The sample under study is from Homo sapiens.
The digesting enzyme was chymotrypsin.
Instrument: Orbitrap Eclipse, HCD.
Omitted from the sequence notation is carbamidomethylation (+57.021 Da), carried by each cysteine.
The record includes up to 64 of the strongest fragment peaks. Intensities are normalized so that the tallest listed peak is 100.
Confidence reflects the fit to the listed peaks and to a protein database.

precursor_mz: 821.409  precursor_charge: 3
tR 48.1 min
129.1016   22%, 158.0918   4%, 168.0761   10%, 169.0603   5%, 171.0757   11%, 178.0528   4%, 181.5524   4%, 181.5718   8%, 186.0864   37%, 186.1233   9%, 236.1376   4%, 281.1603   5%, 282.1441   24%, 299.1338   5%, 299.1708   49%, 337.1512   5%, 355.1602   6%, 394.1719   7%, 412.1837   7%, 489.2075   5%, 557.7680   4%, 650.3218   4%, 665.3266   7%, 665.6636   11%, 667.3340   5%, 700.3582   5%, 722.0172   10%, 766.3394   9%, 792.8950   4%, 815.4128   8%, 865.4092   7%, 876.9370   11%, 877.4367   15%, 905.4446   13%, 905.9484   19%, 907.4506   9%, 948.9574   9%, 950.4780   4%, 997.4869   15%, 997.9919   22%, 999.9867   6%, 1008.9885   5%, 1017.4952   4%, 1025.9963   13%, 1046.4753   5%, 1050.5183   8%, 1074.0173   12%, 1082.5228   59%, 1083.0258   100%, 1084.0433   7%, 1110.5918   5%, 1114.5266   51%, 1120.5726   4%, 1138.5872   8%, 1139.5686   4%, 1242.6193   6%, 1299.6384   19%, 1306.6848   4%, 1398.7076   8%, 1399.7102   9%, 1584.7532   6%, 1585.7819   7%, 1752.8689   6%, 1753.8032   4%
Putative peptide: QGLP[Oxidation]GPSGPAGEVGKP[Oxidation]GERGLHGEF
Confidence: 0.75
Lower-ranked matches: something unlisted, probability 0.25
Peak identities: {"158.0918": "a2+", "168.0761": "b2-H2O+", "169.0603": "b2-NH3+", "171.0757": "internal-P[Oxidation]G", "186.0864": "b2+", "186.1233": "internal-GK", "281.1603": "b3-H2O+", "282.1441": "b3-NH3+", "299.1338": "internal-GPSG", "299.1708": "b3+", "355.1602": "internal-P[Oxidation]GPS", "412.1837": "internal-P[Oxidation]GPSG", "489.2075": "y4+", "557.7680": "y10++", "650.3218": "y12++", "722.0172": "y22+++", "792.8950": "y15++", "815.4128": "y7+", "876.9370": "y17++", "877.4367": "y17++ isotope", "905.4446": "y18++", "905.9484": "y18++ isotope", "948.9574": "y19++", "997.4869": "y20++", "997.9919": "y20++ isotope", "1017.4952": "y21-NH3++", "1025.9963": "y21++", "1046.4753": "b12-H2O+", "1074.0173": "y22-NH3++", "1082.5228": "y22++", "1083.0258": "y22++ isotope", "1114.5266": "y10+", "1242.6193": "y11+", "1299.6384": "y12+", "1398.7076": "y13+", "1399.7102": "y13+ isotope", "1752.8689": "y17+"}